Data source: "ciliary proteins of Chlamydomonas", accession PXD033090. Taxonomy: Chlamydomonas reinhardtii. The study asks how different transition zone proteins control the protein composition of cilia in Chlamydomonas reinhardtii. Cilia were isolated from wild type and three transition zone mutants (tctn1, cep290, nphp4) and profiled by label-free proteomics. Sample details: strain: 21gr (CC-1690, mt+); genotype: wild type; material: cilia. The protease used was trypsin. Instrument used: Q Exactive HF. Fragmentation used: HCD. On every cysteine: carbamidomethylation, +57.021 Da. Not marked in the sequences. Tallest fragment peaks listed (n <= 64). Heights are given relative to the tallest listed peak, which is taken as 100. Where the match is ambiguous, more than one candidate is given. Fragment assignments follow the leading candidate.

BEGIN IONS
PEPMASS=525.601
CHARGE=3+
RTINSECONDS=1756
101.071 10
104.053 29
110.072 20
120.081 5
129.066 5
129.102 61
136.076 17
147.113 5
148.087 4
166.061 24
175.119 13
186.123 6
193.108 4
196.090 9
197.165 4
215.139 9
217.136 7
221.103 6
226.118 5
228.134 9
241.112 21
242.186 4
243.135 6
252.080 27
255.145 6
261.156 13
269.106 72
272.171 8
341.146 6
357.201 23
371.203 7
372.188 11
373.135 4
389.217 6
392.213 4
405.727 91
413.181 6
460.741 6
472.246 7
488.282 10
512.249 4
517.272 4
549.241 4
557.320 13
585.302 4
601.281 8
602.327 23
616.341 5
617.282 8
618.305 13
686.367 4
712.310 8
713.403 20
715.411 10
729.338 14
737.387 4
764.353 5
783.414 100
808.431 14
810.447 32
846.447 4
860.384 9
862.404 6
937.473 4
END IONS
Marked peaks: Imm-Q (101.071); Imm-M (104.053); y1-H2O (129.102); y1 (147.113); y2 (261.156); y3-H2O (371.203); y3-NH3 (372.188); y3 (389.217); b4 (472.246); y4 (488.282); y5-NH3 (585.302); b5 (601.281); y5 (602.327); b6-NH3 (712.310); y6 (715.411); b6 (729.338); y7 (846.447); b7 (860.384)
Candidate peptides:
1. KEVDEQMLNVQNK (prob. 0.99)
Modifications: none
Elemental formula: C65H111N19O24S
Calculated mass: 1573.7770 Da
Explained intensity: 26%
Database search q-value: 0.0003
Protein match: Tubulin beta-1/beta-2 chain (TUBB1, P04690)
Organism: Chlamydomonas reinhardtii
Neutral mass: 1573.781 Da
Termini: one end was not made by the enzyme
Stretches of unproven order: K1-D4